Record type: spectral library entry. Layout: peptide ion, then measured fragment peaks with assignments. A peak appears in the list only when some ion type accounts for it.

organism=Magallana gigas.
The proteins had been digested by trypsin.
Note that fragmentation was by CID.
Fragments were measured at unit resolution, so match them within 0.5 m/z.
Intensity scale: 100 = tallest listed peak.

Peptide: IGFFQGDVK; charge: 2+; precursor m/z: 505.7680
171.17 Th, 11 b2
246.22 Th, 62 y2
318.10 Th, 13 b3
418.28 Th, 43 y4
420.88 Th, 77 y7 2+
437.27 Th, 11 a4
546.36 Th, 51 y5
593.34 Th, 14 b5
693.46 Th, 97 y6
694.42 Th, 9 y6 13C
747.39 Th, 10 b7-H2O
765.39 Th, 100 b7
766.46 Th, 10 b7 13C
840.47 Th, 81 y7
864.40 Th, 18 b8
897.50 Th, 80 y8
Reliability: secure

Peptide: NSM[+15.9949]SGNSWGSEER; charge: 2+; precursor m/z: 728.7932
304.30 Th, 15 y2
433.33 Th, 15 y3
520.32 Th, 24 y4
577.36 Th, 100 y5
578.36 Th, 10 y5 13C
607.31 Th, 10 b6
619.57 Th, 15 y11-H2O 2+
628.43 Th, 39 y11 2+
663.09 Th, 16 y12-H2O 2+
672.00 Th, 29 y12 2+
676.24 Th, 10 b7-H2O
677.25 Th, 14 b7-NH3
694.40 Th, 15 b7
720.01 Th, 95 precursor-H2O 2+
763.46 Th, 51 y6
764.51 Th, 7 y6 13C
850.43 Th, 45 y7
851.50 Th, 7 y7 13C
862.38 Th, 15 b8-H2O
863.31 Th, 22 b8-NH3
880.35 Th, 12 b8
964.53 Th, 14 y8
1021.46 Th, 28 y9
1091.51 Th, 7 y10-NH3
1108.49 Th, 50 y10
1109.57 Th, 9 y10 13C
1153.38 Th, 8 b11
1282.40 Th, 8 b12
Reliability: secure

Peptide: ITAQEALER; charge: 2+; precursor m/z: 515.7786
175.18 Th, 12 y1
215.14 Th, 18 b2
304.38 Th, 16 y2
399.22 Th, 19 y3-H2O
408.82 Th, 13 y7 2+
417.40 Th, 15 y3
488.41 Th, 28 y4
506.95 Th, 90 precursor-H2O 2+
617.46 Th, 31 y5
745.49 Th, 26 y6
816.48 Th, 100 y7
828.53 Th, 49 a8
917.51 Th, 15 y8
Reliability: secure